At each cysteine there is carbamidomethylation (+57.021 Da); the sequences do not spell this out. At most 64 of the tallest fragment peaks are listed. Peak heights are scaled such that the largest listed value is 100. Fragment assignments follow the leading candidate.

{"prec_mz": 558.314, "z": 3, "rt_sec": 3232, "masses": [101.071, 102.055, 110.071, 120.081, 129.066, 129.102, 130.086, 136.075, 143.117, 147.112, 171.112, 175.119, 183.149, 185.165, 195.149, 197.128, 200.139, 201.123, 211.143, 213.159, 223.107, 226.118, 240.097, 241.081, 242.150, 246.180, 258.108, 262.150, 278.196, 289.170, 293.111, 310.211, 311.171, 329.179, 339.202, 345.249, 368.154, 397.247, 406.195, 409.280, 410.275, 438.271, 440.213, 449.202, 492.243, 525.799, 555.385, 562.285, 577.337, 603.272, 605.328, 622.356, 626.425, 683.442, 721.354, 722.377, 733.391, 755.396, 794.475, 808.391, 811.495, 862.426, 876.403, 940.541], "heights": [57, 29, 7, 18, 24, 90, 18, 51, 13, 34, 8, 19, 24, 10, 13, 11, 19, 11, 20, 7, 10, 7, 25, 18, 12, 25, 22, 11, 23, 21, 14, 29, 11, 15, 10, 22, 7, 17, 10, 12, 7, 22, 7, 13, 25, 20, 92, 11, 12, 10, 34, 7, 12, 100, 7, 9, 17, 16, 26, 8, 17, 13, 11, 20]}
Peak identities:
mz,ion
147.11,y1
246.18,y2
345.25,y3
555.39,y5
278.20,y5 2+
626.43,y6
683.44,y7
811.50,y8
940.54,y9
200.14,b2
329.18,b3
492.24,b4
605.33,b5
733.39,b6
862.43,b7
129.10,y1-H2O
130.09,y1-NH3
794.48,y8-NH3
525.80,y10-H2O 2+
311.17,b3-H2O
755.40,b14-NH3 2+
129.07,int GA
183.15,int PI-CO
185.17,int IV-CO
211.14,int PI
213.16,int IV
226.12,int GAP
240.10,int QE-H2O
242.15,int IQ
258.11,int QE
293.11,int EY
310.21,int PIV
339.20,int GAPI
406.20,int EYI
409.28,int PIVV
101.07,Imm-Q
102.06,Imm-E
136.08,Imm-Y
What it could be:
#1 AKEYIQEQGAPIVVK: firm, 99%
Modified residues: none; Elemental formula: C76H125N19O23; Monoisotopic mass: 1671.9196 Da; Explained intensity: 77%; Cleavages seen: 12 of 14; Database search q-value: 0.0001; Observed mass: 1671.920 Da; Residues whose order the peaks leave open: A1-K2, P11-I12

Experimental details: Organism: Marchantia polymorpha. Sample conditions: run type: fraction series; material: thallus with rhizoids; pooled conditions: Tak-1, Tak-2, Mpfer-1, Mpmri-1; extract: strong cation exchange fractionation; fraction: SCX fraction 7. Digestion protease: trypsin. The fragmentation method was HCD, and the measurements were made on Q Exactive Plus.